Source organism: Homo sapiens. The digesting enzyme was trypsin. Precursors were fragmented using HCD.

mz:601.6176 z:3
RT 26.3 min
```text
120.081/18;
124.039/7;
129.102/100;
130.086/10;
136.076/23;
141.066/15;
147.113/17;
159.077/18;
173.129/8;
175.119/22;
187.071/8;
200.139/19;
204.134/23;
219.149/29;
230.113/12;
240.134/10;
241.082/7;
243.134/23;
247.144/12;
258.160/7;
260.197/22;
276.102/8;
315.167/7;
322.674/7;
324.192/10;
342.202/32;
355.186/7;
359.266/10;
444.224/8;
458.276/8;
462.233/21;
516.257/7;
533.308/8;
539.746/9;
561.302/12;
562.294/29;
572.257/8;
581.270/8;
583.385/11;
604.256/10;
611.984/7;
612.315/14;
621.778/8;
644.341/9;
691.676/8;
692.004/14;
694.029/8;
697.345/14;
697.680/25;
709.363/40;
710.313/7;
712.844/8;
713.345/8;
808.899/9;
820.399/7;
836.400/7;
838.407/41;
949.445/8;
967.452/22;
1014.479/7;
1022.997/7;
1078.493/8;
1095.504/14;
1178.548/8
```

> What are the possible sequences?
GEKFVM(ox)QEEFSRDGK
Probability: 99%

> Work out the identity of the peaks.
129.102 -> y1-H2O, 838.407 -> y7, 709.363 -> y6, 562.294 -> y5, 204.134 -> y2, 967.452 -> y8, 462.233 -> b4, 120.081 -> imm. F, 159.077 -> a2, 147.113 -> y1, 1095.504 -> y9, 561.302 -> b5, 130.086 -> y1-NH3, 539.746 -> y9-NH3(2+), 644.341 -> b6-CH4SO, 808.899 -> y13(2+), 621.778 -> y10(2+), 187.071 -> b2, 1078.493 -> y9-NH3, 1178.548 -> y10-CH4SO, 533.308 -> a5, 444.224 -> b4-H2O, 949.445 -> y8-H2O, 820.399 -> y7-H2O, 315.167 -> b3, 355.186 -> y6(2+), 836.400 -> b7

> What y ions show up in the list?
y1, y2, y5, y6, y7, y8, y9, y10 and y13.

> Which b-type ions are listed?
b2, b3, b4, b5 and b7.